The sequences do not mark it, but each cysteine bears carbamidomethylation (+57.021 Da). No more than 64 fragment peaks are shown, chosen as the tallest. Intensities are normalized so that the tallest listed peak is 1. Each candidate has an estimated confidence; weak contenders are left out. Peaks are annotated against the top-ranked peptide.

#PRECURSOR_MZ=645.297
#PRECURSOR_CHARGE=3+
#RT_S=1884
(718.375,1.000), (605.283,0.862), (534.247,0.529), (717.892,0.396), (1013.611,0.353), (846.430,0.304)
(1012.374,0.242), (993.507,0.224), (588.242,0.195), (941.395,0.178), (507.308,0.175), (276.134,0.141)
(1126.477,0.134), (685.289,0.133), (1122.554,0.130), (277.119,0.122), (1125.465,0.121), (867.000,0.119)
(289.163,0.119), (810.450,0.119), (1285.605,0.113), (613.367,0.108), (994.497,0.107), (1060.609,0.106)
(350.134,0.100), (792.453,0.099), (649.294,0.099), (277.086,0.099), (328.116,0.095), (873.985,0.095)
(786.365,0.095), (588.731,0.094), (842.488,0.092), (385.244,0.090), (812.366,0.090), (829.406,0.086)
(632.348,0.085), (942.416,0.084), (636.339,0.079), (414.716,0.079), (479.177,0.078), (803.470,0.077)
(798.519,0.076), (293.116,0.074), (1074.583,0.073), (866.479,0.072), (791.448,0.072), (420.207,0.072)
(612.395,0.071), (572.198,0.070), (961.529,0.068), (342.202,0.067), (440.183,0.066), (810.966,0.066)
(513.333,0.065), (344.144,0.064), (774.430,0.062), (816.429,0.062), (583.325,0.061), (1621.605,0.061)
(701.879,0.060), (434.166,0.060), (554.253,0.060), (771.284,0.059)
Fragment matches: 276.134 (int. FQ) | 277.119 (int. FE) | 289.163 (y2) | 293.116 (int. EY) | 350.134 (int. SDF) | 420.207 (y3) | 440.183 (int. FEY) | 479.177 (int. SDFE) | 534.247 (y4) | 605.283 (y5) | 649.294 (b6) | 718.375 (y6) | 812.366 (b7) | 829.406 (y7-NH3) | 846.430 (y7) | 941.395 (b8) | 993.507 (y8) | 1122.554 (y9) | 1285.605 (y10)
Best candidate: AVSDFEYEFQLANMNR
Posterior probability: 0.99
Molecular formula: C85H124N22O28S
Calculated monoisotopic mass: 1932.8676 Da
Matched intensity: 48%
Cleavages seen: 9 of 15
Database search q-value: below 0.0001
Protein: Phosphopantetheine adenylyltransferase (coaD, Q1D6Z1)
Location: 90-105
Taxon: Myxococcus xanthus

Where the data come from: Sample species: Myxococcus xanthus DK 1622. The protein sample was treated with trypsin for digestion. Mass spectrometer Orbitrap Exploris 480, fragmentation HCD.